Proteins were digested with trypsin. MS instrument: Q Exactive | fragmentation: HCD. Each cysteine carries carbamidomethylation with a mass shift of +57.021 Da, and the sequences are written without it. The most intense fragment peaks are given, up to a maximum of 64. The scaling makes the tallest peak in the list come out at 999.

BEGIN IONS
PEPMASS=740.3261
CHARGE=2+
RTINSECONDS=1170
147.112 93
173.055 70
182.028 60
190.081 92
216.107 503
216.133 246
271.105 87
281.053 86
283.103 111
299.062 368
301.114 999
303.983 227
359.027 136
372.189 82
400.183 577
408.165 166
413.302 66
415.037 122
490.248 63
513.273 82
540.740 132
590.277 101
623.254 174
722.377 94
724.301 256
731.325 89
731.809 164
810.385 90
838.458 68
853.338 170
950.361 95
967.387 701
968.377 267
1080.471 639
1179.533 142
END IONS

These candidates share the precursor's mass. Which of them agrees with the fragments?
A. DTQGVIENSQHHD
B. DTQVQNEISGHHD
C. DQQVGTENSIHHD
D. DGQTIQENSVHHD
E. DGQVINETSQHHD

Choice E (DGQVINETSQHHD).

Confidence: secure, 99%
Identified fragments:
mz,ion
271.105,y(2)
408.165,y(3)
623.254,y(5)
724.301,y(6)
853.338,y(7)
967.387,y(8)
1080.471,y(9)
540.740,y(9)++
1179.533,y(10)
590.277,y(10)++
173.055,b(2)
301.114,b(3)
400.183,b(4)
513.273,b(5)
950.361,y(8)-NH3
283.103,b(3)-H2O
372.189,a(4)
731.325,precursor-H2O++
731.809,precursor-NH3++